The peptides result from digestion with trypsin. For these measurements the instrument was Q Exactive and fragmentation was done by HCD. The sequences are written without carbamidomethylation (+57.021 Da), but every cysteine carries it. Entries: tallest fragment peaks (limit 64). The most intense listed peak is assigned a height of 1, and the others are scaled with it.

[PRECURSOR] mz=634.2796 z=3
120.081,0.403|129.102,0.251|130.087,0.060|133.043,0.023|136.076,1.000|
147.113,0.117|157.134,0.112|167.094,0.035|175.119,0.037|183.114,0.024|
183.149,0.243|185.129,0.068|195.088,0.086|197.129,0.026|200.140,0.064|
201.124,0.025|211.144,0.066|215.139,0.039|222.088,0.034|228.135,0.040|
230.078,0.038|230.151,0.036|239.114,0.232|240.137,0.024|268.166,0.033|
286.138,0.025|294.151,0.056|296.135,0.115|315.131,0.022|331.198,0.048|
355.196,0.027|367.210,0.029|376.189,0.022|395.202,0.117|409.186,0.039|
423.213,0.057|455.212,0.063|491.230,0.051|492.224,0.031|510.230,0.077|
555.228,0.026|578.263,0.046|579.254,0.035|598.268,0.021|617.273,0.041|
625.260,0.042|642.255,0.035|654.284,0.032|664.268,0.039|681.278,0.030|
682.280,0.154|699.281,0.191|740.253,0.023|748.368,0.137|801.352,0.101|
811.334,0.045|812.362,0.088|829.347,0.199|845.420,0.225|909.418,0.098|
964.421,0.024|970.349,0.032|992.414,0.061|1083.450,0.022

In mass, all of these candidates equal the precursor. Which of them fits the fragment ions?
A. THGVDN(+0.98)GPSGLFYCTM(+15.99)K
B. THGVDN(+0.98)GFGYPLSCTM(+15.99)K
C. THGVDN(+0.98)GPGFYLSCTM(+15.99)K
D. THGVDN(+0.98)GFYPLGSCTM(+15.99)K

Final answer: D, THGVDN(+0.98)GFYPLGSCTM(+15.99)K. Ion matches (b and y): 9 for A, 11 for B, 11 for C and 16 for D.

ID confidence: near certain, 99%
Ions assigned: Imm-Y 136.076; Imm-F 120.081; y1-H2O 129.102; int(PL-CO) 183.149; b2 239.114; y8-CH4SO 845.420; b8 829.347; y6 699.281; b7 682.280; y7-CH4SO 748.368; y1 147.113; b4 395.202; b3 296.135; a8 801.352; y8 909.418; y7 812.362; int(HG) 195.088; b5 510.230; int(PL) 211.144; y8 2+ 455.212; b9 992.414; y1-NH3 130.087; y8-CH4SO 2+ 423.213; y2 294.151; y4-CH4SO 491.230; y3-CH4SO 331.198; y5-CH4SO 578.263; b8-H2O 811.334; b6 625.260; b7-H2O 664.268; int(HGVD) 409.186; y2-CH4SO 230.151; int(HG-CO) 167.094; y5 642.255; int(PLG) 268.166; a7 654.284; b5-H2O 492.224; a4 367.210; int(PLGS) 355.196; y4 555.228; a9 964.421; Imm-C(cam) 133.043